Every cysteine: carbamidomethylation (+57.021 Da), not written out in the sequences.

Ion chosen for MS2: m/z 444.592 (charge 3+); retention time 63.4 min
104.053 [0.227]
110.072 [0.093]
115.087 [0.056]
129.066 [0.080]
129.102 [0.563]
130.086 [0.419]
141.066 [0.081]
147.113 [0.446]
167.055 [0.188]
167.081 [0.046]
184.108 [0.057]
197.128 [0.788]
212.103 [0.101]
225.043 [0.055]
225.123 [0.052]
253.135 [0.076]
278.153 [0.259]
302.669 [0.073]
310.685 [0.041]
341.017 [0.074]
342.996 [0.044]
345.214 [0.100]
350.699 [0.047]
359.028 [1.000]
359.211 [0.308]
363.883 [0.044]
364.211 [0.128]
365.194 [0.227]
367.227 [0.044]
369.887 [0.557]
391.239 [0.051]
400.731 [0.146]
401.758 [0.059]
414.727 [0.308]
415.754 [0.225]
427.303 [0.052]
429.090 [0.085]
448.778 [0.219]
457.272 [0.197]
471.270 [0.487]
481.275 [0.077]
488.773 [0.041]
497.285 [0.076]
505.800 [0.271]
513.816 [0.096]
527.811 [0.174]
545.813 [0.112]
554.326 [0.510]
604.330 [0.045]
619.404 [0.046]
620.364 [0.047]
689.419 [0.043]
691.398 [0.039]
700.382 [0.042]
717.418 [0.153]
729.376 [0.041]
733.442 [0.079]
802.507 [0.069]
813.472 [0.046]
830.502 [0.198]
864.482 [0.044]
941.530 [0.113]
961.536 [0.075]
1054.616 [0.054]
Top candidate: [-17.0265]-QLPNHRVLIMK - secure
Modified residues: cyclisation to pyroglutamate on the N-terminus
Share of listed intensity explained: 60%
Protein: Putative protein-lysine deacylase ABHD14B (ABHD14B, Q96IU4)
Protein positions: 174-184
Ion assignments: a_2 (197.128), y_1-H2O (129.102), y_9+++ (369.887), y_9++ (554.326), b_8++ (471.270), y_1 (147.113), y_1-NH3 (130.086), b_7++ (414.727), y_8++ (505.800), y_2 (278.153), imm. M (104.053), b_6++ (365.194), y_7++ (448.778), b_9++ (527.811), internal PNHRVL (717.418), b_8 (941.530), y_9-NH3++ (545.813), internal PN (212.103), imm. H (110.072), y_8-NH3++ (497.285), internal PN-CO (184.108), b_9 (1054.616), b_2 (225.123), y_3 (391.239), internal PNHRV (604.330), b_6 (729.376)

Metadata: The specimen is from Homo sapiens. Sample conditions: method: Q Exactive, LC-MS/MS. The enzyme used for digestion was trypsin. Fragmentation method: HCD.